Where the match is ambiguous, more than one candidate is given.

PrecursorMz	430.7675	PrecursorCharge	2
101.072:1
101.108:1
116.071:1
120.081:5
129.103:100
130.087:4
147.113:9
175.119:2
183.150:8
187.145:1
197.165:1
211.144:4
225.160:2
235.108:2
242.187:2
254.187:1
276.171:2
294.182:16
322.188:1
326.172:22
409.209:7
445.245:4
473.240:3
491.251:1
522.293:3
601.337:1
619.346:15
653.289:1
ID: LKPLDFK (95%)
PTMs: none; Precursor mass error: +4.3 ppm; Intensity explained: 87%; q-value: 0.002
Peak identities: 101.108 = immonium K; 120.081 = immonium F; 129.103 = y1-H2O; 130.087 = y1-NH3; 147.113 = y1; 225.160 = b2-NH3; 242.187 = b2; 276.171 = y2-H2O; 294.182 = y2; 326.172 = internal PLD; 409.209 = y3; 473.240 = internal PLDF; 522.293 = y4; 601.337 = y5-H2O; 619.346 = y5

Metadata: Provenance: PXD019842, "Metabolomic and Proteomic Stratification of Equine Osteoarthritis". The origin of the sample is Equus caballus. The sample: material: synovial fluid; extract: native (no depletion). The proteins had been digested by trypsin. The data come from Q Exactive.